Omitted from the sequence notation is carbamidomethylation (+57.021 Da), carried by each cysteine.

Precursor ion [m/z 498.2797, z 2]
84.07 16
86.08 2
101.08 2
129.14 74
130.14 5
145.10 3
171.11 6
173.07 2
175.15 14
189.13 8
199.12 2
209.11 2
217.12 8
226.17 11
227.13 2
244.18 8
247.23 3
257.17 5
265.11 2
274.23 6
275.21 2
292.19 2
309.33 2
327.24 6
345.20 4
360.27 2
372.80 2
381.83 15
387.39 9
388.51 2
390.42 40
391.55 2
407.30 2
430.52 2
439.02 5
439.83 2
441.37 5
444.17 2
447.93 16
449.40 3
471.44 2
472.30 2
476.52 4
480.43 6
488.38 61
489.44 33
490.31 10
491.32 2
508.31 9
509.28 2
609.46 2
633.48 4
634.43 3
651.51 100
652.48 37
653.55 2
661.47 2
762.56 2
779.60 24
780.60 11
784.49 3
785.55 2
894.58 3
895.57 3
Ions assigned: 175.15 is y1 | 274.23 is y2 | 387.39 is y3 | 488.38 is y4 | 651.51 is y5 | 779.60 is y6 | 390.42 is y6^2 | 894.58 is y7 | 447.93 is y7^2 | 217.12 is b2 | 345.20 is b3 | 508.31 is b4 | 609.46 is b5 | 257.17 is y2-17 | 633.48 is y5-18 | 327.24 is b3-18 | 189.13 is a2 | 86.08 is imm(L/I) | 388.51 is y3+i | 509.28 is b4+i | 652.48 is y5+i | 780.60 is y6+i
Proposed sequence: TDKYTIVR
Certainty: very high, 99%
Error: +0.1 ppm; Share of listed intensity explained: 59%; Source protein: Ribosomal protein RPL23A (RPL23A, A0A125YU29); Position in protein: 82-89; Neutral mass: 994.545 Da; Order not shown by the fragments: none

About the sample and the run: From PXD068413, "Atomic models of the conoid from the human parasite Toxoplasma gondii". The sample derives from Toxoplasma gondii. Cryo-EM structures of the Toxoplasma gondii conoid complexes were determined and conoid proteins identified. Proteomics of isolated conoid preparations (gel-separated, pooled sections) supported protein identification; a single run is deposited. Enzymatic digestion was performed using trypsin. Data were collected on Orbitrap Eclipse. Expect fragment mass errors of up to 0.5 m/z.